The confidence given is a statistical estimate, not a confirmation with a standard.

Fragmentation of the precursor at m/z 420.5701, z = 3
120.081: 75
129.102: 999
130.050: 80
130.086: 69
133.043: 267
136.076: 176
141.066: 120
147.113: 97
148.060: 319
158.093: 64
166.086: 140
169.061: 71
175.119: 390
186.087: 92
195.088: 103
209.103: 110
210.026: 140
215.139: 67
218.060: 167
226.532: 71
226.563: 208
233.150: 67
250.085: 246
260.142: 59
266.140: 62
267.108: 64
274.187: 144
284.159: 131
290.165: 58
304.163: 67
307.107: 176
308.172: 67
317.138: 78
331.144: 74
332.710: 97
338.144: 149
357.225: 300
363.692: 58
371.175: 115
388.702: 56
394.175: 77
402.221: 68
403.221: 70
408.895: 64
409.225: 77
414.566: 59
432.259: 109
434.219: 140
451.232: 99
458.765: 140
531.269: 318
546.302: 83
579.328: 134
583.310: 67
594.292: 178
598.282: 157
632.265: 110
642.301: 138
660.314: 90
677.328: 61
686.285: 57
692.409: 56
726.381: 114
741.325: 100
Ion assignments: y1 +R = 175.119; y2 +E = 304.163; y3 +K = 432.259; y4 +N = 546.302; y7++ +KEL = 458.765; y1-NH3 = 158.093; b5-H2O = 583.310; precursor-H2O+++ = 414.566
Leading candidate: ETIKELNKER
Posterior probability: 0.90
Modified residues: none; Chemical formula: C53H94N16O19; Mass error: +0.3 ppm; Intensity explained: 12%; Bond coverage: 5 of 9; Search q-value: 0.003; Organism: Fervidobacterium pennivorans; Stretches of unproven order: E1-I3, K4-L6

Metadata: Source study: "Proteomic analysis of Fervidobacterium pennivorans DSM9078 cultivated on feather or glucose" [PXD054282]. This sample is of Fervidobacterium pennivorans DSM 9078 origin. Sample conditions: strain: DSM 9078; genome: CP003260. Cleaved with trypsin. The instrument in this experiment was Orbitrap Exploris 480.